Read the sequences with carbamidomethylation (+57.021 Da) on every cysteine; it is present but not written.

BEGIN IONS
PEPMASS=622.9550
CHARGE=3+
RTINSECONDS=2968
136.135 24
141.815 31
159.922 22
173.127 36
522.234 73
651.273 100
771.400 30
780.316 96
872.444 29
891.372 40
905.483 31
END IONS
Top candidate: SLLRDEGTSQEEMESR
Certainty: 0.90
Alternative assignments: -
Modifications: none
Calculated mass: 1865.8425 Da
Error: +0.3 ppm
Backbone bonds with an ion: 5 of 15
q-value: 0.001
Protein match: Sestrin-2 (SESN2, P58004)
Peptide ends: one end was not made by the enzyme
Order taken from the database: S1-G7, S9-Q10, M13-R16
Peak annotations: y4 522.23 | y5 651.27 | y6 780.32 | b7 771.40 | b8 872.44 | a2 173.13

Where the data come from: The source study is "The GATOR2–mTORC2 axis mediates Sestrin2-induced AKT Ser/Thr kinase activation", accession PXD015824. Source organism: Homo sapiens. Sample details: strain: HepG2; material: cell lysate; extract: anti-Flag pull-down; time: 24 h after adenovirus. The proteins underwent trypsin digestion. For these measurements the instrument was Orbitrap Fusion and fragmentation was done by HCD.